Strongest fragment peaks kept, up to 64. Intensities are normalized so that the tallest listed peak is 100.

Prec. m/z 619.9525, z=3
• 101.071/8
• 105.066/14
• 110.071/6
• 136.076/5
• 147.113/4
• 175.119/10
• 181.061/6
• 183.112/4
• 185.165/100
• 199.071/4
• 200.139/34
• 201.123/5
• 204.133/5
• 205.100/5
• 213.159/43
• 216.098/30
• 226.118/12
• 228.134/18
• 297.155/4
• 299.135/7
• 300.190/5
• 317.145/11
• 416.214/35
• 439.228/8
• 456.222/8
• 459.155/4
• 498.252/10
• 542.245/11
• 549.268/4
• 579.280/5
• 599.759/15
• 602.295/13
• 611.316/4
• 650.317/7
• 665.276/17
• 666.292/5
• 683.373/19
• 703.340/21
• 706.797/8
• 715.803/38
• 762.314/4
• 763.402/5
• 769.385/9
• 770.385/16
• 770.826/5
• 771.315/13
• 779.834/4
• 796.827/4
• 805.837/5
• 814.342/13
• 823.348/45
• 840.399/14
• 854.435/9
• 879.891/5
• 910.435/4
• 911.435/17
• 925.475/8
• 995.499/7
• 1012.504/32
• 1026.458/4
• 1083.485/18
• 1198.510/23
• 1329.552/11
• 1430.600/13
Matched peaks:
imm. Q 101.071
imm. H 110.071
imm. Y 136.076
y1 175.119
int(LS-18) 183.112
a2 185.165
int(LS) 201.123
b2 213.159
int(SQ) 216.098
int(SQT-18) 299.135
b3 300.190
int(SQT) 317.145
y3 439.228
y7^2 456.222
y9^2 542.245
y10^2 599.759
y4 602.295
y11^2 665.276
y5 703.340
y12-18^2 706.797
y12^2 715.803
y13-18^2 770.826
y13-17^2 771.315
y13^2 779.834
y14-18^2 814.342
y14^2 823.348
y6 840.399
y15^2 879.891
y7 911.435
y8 1026.458
y9 1083.485
y10 1198.510
y11 1329.552
y12 1430.600
Hits:
1) VLSQTMDGDAHTYTYR, probability 99%
Mass error: -0.3 ppm | Share of listed intensity explained: 65% | Backbone bonds with an ion: 14 of 15 | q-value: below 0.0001 | Measured neutral mass: 1856.836 Da | Order taken from the database: T14-Y15
Probably mixed in: EAEM[Oxidation]LTAEAMK [z=2] - y1 147.113, y5 549.268, y6 650.317, y7 763.402, y8 910.435

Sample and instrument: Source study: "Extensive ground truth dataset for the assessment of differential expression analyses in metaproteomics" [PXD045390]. Proteolytic enzyme: trypsin. The instrument in this experiment was Orbitrap Exploris 480; ions were fragmented by HCD.